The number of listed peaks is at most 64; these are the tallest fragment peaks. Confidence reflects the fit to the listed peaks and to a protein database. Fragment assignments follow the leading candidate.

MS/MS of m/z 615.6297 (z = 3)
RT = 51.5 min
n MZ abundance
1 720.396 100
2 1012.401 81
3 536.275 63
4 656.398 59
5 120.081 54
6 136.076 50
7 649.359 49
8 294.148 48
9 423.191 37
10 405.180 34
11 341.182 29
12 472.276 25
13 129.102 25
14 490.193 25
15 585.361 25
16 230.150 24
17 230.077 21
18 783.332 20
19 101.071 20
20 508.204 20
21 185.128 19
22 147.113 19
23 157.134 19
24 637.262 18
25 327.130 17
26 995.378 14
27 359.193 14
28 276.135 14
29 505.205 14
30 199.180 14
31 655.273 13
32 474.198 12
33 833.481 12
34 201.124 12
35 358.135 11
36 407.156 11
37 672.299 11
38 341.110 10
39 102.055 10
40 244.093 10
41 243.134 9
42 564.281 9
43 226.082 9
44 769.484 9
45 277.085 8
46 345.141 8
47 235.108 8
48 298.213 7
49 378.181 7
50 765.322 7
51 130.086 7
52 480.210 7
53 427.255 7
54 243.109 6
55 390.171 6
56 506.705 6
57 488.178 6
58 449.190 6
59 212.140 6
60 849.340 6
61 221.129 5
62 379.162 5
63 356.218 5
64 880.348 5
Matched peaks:
| m/z | ion |
|---|---|
| 147.113 | y1 +K |
| 294.148 | y2 +M[Oxidation] |
| 423.191 | y3 +E |
| 536.275 | y4 +I |
| 649.359 | y5 +L |
| 720.396 | y6 +A |
| 833.481 | y7 +I |
| 407.156 | b4 |
| 508.204 | b5 +T |
| 655.273 | b6 +F |
| 783.332 | b7 +Q |
| 1012.401 | b9 +ND |
| 129.102 | y1-H2O |
| 130.086 | y1-NH3 |
| 230.150 | y2-CH4SO |
| 276.135 | y2-H2O |
| 359.193 | y3-CH4SO |
| 405.180 | y3-H2O |
| 472.276 | y4-CH4SO |
| 585.361 | y5-CH4SO |
| 656.398 | y6-CH4SO |
| 769.484 | y7-CH4SO |
| 490.193 | b5-H2O |
| 637.262 | b6-H2O |
| 765.322 | b7-H2O |
| 880.348 | b8-NH3 |
| 995.378 | b9-NH3 |
| 379.162 | a4 |
| 480.210 | a5 |
| 157.134 | internal IA-CO |
| 185.128 | internal IA |
| 230.077 | internal ND |
| 243.109 | internal QN |
| 243.134 | internal IE |
| 244.093 | internal N[Deamidated]GA |
| 277.085 | internal EM[Oxidation] |
| 298.213 | internal IAL |
| 345.141 | internal N[Deamidated]GAT |
| 356.218 | internal LIE |
| 358.135 | internal QND |
| 390.171 | internal IEM[Oxidation] |
| 427.255 | internal ALIE |
| 505.205 | internal FQND |
| 101.071 | Imm-Q |
| 102.055 | Imm-E |
| 120.081 | Imm-F |
| 136.076 | Imm-Y |
Hits:
#1 YN[Deamidated]GATFQNDIALIEM[Oxidation]K (near certain)
Precursor mass error: +0.6 ppm
Intensity explained: 86%
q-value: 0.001
Source protein: Complement factor I (Cfi, Q61129)
Location: 441-456
Species: Mus musculus
Order not shown by the fragments: Y1-A4, N8-D9

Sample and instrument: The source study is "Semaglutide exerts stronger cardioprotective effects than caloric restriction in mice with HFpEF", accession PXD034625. The sample was sourced from Mus musculus. Aged female mice were fed a high-fat diet with angiotensin II infusion to model HFpEF, then treated with semaglutide, vehicle or pair feeding, and compared with chow controls. Left ventricle and plasma proteomes were measured. Conditions of this sample: material: blood plasma. Proteins were digested with trypsin. Acquired with HCD fragmentation.